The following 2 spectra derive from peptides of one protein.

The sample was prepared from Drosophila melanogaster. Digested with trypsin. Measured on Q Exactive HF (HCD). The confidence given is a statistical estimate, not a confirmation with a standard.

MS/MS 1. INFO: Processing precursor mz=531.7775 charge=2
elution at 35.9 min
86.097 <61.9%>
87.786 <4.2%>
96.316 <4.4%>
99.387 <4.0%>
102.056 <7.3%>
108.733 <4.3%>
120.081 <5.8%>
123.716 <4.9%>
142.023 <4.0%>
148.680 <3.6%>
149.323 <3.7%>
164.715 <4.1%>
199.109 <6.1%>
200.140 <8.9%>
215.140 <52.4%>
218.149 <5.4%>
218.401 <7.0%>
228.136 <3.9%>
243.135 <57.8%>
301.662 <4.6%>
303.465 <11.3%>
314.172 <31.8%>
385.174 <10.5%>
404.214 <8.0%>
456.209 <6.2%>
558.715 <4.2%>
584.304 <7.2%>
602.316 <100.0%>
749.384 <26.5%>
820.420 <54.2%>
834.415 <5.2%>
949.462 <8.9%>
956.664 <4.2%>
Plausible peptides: {"LEAFPTGEAK": "near certain, 99%"}
Peak identities: [(218.149, "y2+"), (404.214, "y4+"), (602.316, "y6+"), (301.662, "y6++"), (749.384, "y7+"), (820.420, "y8+"), (949.462, "y9+"), (243.135, "b2+"), (314.172, "b3+"), (200.140, "y2-H2O+"), (584.304, "y6-H2O+"), (215.140, "a2+"), (199.109, "int(PT)"), (385.174, "int(PTGE)"), (456.209, "int(PTGEA)"), (86.097, "immonium L/I"), (102.056, "immonium E"), (120.081, "immonium F")]

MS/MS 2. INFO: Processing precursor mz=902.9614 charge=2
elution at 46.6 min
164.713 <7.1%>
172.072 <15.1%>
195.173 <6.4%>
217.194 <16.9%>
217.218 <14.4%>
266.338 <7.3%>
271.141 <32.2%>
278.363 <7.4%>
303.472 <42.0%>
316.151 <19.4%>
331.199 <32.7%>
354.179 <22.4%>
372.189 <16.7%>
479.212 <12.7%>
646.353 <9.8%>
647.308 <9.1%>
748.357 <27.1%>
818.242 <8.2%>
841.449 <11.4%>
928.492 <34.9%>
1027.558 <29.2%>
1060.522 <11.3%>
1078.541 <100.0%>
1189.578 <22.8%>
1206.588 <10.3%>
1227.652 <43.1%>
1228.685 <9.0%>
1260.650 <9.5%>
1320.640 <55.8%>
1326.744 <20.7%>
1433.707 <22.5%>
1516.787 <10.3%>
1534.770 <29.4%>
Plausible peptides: {"NGVTINQPTSFTVDPSK": "near certain, 99%"}
Peak identities: [(331.199, "y3+"), (646.353, "y6+"), (1078.541, "y10+"), (1206.588, "y11+"), (1320.640, "y12+"), (1433.707, "y13+"), (1534.770, "y14+"), (172.072, "b2+"), (271.141, "b3+"), (372.189, "b4+"), (1060.522, "y10-H2O+"), (1189.578, "y11-NH3+"), (1516.787, "y14-H2O+"), (354.179, "b4-H2O+")]
Apparently also in the isolation window: SDIYVSLVSSTHQVAAK/2 at m/z 902.98, with b3+ 316.151, b4+ 479.212, y8+ 841.449, y10+ 1027.558, y13+ 1326.744

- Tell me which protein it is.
  Filamin-A (cher, Q9VEN1).